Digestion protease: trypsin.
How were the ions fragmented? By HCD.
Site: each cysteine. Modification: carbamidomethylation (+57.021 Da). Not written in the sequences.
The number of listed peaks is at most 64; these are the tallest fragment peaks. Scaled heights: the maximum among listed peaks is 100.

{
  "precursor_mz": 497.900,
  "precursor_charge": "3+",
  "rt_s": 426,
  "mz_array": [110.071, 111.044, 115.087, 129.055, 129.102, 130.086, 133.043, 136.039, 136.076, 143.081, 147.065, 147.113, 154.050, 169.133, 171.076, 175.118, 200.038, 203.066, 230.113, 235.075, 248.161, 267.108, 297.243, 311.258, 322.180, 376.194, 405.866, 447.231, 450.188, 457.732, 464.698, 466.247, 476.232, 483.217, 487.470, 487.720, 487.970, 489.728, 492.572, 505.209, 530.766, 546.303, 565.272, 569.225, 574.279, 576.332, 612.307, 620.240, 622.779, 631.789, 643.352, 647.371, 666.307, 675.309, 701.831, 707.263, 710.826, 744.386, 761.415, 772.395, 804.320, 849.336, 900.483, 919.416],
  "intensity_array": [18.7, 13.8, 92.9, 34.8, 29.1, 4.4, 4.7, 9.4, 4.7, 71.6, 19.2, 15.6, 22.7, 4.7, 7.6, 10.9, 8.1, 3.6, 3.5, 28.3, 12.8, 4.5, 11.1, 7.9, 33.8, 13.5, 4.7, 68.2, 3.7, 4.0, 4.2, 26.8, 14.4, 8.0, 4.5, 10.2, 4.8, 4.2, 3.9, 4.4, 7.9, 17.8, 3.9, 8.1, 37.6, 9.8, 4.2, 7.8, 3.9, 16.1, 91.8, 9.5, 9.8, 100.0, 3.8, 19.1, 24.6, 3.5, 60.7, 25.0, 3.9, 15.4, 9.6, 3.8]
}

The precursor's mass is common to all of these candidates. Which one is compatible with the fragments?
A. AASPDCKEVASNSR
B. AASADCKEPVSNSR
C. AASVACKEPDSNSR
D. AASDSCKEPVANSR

D

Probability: 0.99
Interpreted peaks: 175.118 is y(1) +R, 376.194 is y(3) +NS, 447.231 is y(4) +A, 546.303 is y(5) +V, 643.352 is y(6) +P, 322.180 is y(6)^2+, 772.395 is y(7) +E, 900.483 is y(8) +K, 530.766 is y(9)^2+ +C, 574.279 is y(10)^2+ +S, 631.789 is y(11)^2+ +D, 675.309 is y(12)^2+ +S, 710.826 is y(13)^2+ +A, 143.081 is b(2) +AA, 230.113 is b(3) +S, 849.336 is b(8), 565.272 is y(10)-H2O^2+, 666.307 is y(12)-H2O^2+, 464.698 is b(9)-H2O^2+, 115.087 is a(2), 203.066 is SD internal, 505.209 is SCKE internal, 133.043 is immonium C(cam)